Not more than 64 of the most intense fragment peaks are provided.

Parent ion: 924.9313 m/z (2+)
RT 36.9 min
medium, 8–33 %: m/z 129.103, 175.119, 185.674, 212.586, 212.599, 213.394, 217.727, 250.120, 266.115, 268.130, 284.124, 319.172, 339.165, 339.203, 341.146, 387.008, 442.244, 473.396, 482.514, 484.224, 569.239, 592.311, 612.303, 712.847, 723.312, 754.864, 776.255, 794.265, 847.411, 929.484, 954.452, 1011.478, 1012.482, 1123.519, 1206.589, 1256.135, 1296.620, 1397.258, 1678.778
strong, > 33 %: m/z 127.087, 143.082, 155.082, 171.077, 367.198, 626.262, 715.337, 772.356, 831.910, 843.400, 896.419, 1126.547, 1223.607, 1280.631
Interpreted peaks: 175.119 = y1+ +R, 319.172 = y3+ +SG, 715.337 = y7+, 772.356 = y8+ +G, 843.400 = y9+ +A, 1126.547 = y12+ +P(ox)GL, 1223.607 = y13+ +P, 612.303 = y13++, 1280.631 = y14+ +G, 754.864 = y16++ +PM, 1678.778 = y18+ +P(ox)G, 896.419 = y19++ +P(ox), 171.077 = b2+ +GP(ox), 284.124 = b3+ +P(ox), 341.146 = b4+ +G, 569.239 = b6+ +PM, 626.262 = b7+ +G, 723.312 = b8+ +P, 266.115 = b3-H2O+, 143.082 = a2+, 127.087 = internal GP-CO, 155.082 = internal GP, 268.130 = internal P(ox)GP, 339.165 = internal AGPP(ox), 339.203 = internal LAGP
ID: GP(ox)P(ox)GPMGPP(ox)GLAGPP(ox)GESGR
Estimated probability: 70%
Observed mass: 1847.848 Da

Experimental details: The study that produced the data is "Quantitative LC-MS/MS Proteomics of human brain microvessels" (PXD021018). Taxon: Homo sapiens. Recorded for this sample: material: brain microvessels; extract: tryptic peptides (FASP). Proteins were cut into peptides with trypsin. MS2 spectra: HCD, acquired on Q Exactive HF.